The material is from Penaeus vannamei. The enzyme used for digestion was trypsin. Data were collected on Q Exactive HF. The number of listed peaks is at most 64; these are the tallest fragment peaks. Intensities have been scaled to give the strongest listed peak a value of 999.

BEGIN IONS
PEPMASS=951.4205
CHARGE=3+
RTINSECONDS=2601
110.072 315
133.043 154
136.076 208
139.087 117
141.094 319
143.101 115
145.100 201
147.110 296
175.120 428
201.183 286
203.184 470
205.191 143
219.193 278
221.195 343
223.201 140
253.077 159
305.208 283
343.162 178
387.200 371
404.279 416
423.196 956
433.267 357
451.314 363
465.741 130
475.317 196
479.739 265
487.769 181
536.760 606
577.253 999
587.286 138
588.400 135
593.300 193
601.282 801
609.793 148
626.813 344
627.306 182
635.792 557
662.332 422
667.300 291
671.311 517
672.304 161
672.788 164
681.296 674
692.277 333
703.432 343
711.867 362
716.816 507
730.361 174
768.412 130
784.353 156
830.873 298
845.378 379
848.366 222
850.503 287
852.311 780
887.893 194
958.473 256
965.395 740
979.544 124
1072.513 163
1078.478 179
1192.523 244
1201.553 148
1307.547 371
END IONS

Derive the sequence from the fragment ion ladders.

The precursor ion (m/z 951.4205, charge 3+) has a neutral mass of 2851.240 Da.

Reading the y ions from the C-terminus, with water plus a proton (19.018) as the start:
y1 175.120: +156.102 = R
y ion 577.253: +402.133 = a stretch of undetermined residues
y ion 692.277: +115.024 = D
y ion 852.311: +160.034 = C(+57.02)
y ion 965.395: +113.084 = L/I
y ion 1078.478: +113.083 = L/I
y ion 1192.523: +114.045 = N
y ion 1307.547: +115.024 = D
Step from the final y ion to the whole peptide (MH+): 1544.70 = a stretch of undetermined residues

b series, N-terminal residue first, counted from a proton (1.007):
b1 433.267: +432.260 = Q with the terminal +304.21
b2 593.300: +160.033 = C(+57.02)
b3 730.361: +137.061 = H
b4 845.378: +115.017 = D
b5 958.473: +113.095 = L/I
b6 1072.513: +114.040 = N
b7 1201.553: +129.040 = E

From b 1201.553, y 1307.547 and the neutral mass: 344.15 = a stretch of undetermined residues

Sequence with mass gaps: (itraq8)-QC(cam)HDLNE[gap 344.15]DNLLC(cam)D[gap 402.133]R. L is written for L/I.

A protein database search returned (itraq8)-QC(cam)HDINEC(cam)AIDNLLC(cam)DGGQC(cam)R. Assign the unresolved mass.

344.15: C(cam)AI, 344.152 by calculation
402.133: GGQC(cam), 402.132 by calculation
Its calculated mass is 2851.241 Da, and the precursor gives 2851.240.

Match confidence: 99%
Identified fragments: 110.07 [H immonium], 133.04 [C(cam) immonium], 175.12 [y1+], 343.16 [internal DIN], 423.20 [b4++], 433.27 [b1+], 479.74 [b5++], 536.76 [b6++], 577.25 [y5+], 593.30 [b2+], 601.28 [b7++], 672.79 [b8-NH3++], 681.30 [b8++], 692.28 [y6+], 716.82 [b9++], 730.36 [b3+], 830.87 [b11++], 845.38 [b4+], 852.31 [y7+], 887.89 [b12++], 958.47 [b5+], 965.40 [y8+], 1072.51 [b6+], 1078.48 [y9+], 1192.52 [y10+], 1201.55 [b7+], 1307.55 [y11+]